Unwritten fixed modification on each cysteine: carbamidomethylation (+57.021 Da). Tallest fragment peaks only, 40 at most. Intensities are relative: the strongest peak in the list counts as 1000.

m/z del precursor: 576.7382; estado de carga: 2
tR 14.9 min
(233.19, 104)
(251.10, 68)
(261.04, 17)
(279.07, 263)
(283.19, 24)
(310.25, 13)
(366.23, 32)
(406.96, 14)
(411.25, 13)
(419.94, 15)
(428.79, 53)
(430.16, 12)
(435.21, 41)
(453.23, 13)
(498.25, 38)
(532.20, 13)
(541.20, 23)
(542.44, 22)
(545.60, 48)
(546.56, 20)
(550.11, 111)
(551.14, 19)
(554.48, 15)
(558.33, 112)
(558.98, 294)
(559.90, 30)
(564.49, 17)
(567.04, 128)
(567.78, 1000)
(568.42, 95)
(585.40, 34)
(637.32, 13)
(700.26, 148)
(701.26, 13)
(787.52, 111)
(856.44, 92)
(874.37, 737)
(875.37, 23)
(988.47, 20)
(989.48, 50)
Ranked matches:
#1 YDSSDSSTYK, high, 99%
Mods: none; Precursor error: -0.0 ppm; Matched intensity: 73%; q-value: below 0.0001
Assignments:
| m/z | ion |
|---|---|
| 310.25 | y2 |
| 411.25 | y3 |
| 498.25 | y4 |
| 585.40 | y5 |
| 700.26 | y6 |
| 787.52 | y7 |
| 874.37 | y8 |
| 989.48 | y9 |
| 279.07 | b2 |
| 366.23 | b3 |
| 856.44 | y8-H2O |
| 428.79 | y8-H2O++ |
| 435.21 | b4-H2O |
| 550.11 | b5-H2O |
| 251.10 | a2 |
| 567.78 | p-H2O++ |
| 551.14 | b5-H2O iso1 |
| 701.26 | y6 iso1 |
| 875.37 | y8 iso1 |

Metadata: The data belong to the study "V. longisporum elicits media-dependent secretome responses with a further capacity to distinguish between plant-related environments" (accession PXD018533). The sample was sourced from Verticillium longisporum. The sample: strain: Vl43; material: culture supernatant (exoproteome); medium: simulated xylem medium; time: 4 days in test medium after 4 days pre-culture. Protease for the digest: trypsin. Instrument = LTQ Orbitrap Velos; fragmentation = CID. Fragment m/z values are accurate only to about 0.5.